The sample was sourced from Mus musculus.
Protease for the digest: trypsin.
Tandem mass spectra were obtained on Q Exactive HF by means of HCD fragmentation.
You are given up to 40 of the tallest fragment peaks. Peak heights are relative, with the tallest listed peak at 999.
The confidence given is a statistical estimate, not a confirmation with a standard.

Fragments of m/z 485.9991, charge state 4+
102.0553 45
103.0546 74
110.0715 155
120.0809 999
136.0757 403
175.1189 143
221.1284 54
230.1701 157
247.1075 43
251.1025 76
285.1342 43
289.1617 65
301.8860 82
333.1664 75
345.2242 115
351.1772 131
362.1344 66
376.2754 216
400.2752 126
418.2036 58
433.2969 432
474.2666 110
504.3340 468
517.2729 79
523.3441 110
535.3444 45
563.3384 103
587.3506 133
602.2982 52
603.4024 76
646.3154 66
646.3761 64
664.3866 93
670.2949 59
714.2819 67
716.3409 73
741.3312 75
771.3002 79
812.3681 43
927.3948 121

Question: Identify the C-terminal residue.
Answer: K (lysine).

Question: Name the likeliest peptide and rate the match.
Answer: NVHFGDAADYTFVAGK[+229.1629]
Certainty: 99%
Lower-ranked matches: nothing close

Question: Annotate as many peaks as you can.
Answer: 110.07 [immonium H], 120.08 [immonium F], 136.08 [immonium Y], 230.17 [whole tag], 285.13 [internal HF], 333.17 [b_3-H2O], 351.18 [b_3], 376.28 [y_1], 433.30 [y_2], 504.33 [y_3], 603.40 [y_4], 670.29 [b_6], 741.33 [b_7], 812.37 [b_8], 927.39 [b_9]

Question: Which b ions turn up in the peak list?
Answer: b3, b6, b7, b8 and b9.

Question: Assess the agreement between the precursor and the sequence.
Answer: Expected m/z 485.9981; deviation +2.1 ppm.